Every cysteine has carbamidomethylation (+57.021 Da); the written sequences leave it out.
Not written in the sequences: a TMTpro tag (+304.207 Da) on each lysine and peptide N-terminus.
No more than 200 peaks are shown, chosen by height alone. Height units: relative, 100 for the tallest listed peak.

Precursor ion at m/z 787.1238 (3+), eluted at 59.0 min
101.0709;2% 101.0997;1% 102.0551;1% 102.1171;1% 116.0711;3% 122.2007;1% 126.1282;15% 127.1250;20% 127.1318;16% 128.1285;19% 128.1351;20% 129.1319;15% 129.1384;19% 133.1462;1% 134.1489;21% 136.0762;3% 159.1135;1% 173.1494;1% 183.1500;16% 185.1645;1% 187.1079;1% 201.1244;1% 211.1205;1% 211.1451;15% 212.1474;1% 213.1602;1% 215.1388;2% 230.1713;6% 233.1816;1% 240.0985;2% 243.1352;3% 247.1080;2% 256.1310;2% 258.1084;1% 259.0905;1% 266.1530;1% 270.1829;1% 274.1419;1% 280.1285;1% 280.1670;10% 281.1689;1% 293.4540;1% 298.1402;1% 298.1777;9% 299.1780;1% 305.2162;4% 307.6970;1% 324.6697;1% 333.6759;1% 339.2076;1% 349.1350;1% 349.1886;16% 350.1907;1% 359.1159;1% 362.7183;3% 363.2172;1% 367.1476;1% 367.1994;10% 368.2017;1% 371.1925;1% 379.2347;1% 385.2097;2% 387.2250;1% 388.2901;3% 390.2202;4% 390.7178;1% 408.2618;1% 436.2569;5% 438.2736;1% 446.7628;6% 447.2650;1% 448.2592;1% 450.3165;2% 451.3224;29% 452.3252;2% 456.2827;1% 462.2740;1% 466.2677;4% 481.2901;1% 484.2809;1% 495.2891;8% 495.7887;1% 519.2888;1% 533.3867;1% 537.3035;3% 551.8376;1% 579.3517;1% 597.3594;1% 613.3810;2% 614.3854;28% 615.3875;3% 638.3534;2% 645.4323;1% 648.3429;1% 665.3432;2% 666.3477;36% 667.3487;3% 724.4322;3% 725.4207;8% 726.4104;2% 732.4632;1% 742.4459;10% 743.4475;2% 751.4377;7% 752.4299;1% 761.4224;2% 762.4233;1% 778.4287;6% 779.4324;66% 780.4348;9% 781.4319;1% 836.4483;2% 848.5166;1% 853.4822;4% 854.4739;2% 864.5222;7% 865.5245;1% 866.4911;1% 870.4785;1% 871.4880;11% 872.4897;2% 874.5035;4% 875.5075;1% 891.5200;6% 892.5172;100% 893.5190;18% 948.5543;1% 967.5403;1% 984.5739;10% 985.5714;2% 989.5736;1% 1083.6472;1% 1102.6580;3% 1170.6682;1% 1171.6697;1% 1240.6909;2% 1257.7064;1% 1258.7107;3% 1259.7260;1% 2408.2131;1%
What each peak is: [(892.5172, "b5"), (779.4324, "b4"), (666.3477, "b3"), (451.3224, "y1"), (614.3854, "y2"), (134.1489, "tag reporter"), (128.1351, "tag reporter"), (127.1250, "tag reporter"), (128.1285, "tag reporter"), (129.1384, "tag reporter"), (893.5190, "b5 isotope"), (127.1318, "tag reporter"), (183.1500, "int(LP-CO)"), (129.1319, "tag reporter"), (126.1282, "tag reporter"), (211.1451, "int(LP)"), (871.4880, "y4"), (742.4459, "y3"), (280.1670, "int(PLS-H2O)"), (984.5739, "y5"), (780.4348, "b4 isotope"), (298.1777, "int(PLS)"), (725.4207, "y3-NH3"), (751.4377, "a4"), (864.5222, "a5"), (436.2569, "b1"), (874.5035, "b5-H2O"), (853.4822, "y4-H2O"), (305.2162, "tag ion"), (667.3487, "b3 isotope"), (537.3035, "b2"), (243.1352, "int(EL)"), (615.3875, "y2 isotope"), (136.0762, "imm(Y)"), (1102.6580, "b7"), (1258.7107, "b9-H2O"), (724.4322, "y3-H2O"), (256.1310, "int(SSV-H2O)"), (385.2097, "int(PLSS)"), (638.3534, "a3"), (761.4224, "b4-H2O"), (452.3252, "y1 isotope"), (240.0985, "int(EQ-H2O)"), (1240.6909, "y8-NH3"), (985.5714, "y5 isotope"), (215.1388, "int(EL-CO)"), (872.4897, "y4 isotope"), (743.4475, "y3 isotope"), (101.0709, "imm(Q)"), (102.0551, "imm(E)"), (408.2618, "a1"), (371.1925, "int(LEQ)"), (648.3429, "b3-H2O"), (185.1645, "int(VL-CO)"), (1171.6697, "b8-H2O"), (133.1462, "tag reporter"), (865.5245, "a5 isotope"), (1083.6472, "y6"), (484.2809, "y5-NH3++"), (201.1244, "int(LS)"), (597.3594, "y2-NH3"), (213.1602, "int(VL)"), (258.1084, "int(EQ)"), (875.5075, "b5-H2O isotope"), (307.6970, "y2++"), (299.1780, "int(PLS) isotope"), (1257.7064, "y8"), (762.4233, "b4-H2O isotope"), (281.1689, "int(PLS-H2O) isotope"), (387.2250, "int(LSSV)"), (967.5403, "y5-NH3"), (274.1419, "int(SSV)"), (1170.6682, "y7"), (187.1079, "int(SV)"), (519.2888, "b2-H2O"), (989.5736, "b6"), (781.4319, "b4 2nd isotope"), (212.1474, "int(LP) isotope"), (159.1135, "int(SV-CO)")]
Best hit: MTELLPLSSVLEQYK (very high, 99%)
Theoretical neutral mass: 2358.3366 Da
Mass error: +5.5 ppm
Intensity explained: 84%
Protein: Noelin-2 (Olfm2, Q8BM13)
Position in protein: 120-134
Species: Mus musculus
Neutral mass: 2358.350 Da
Order taken from the database: none

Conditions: Taxon: Mus musculus. Cleaved with trypsin. Mass spectrometer: Orbitrap Fusion Lumos.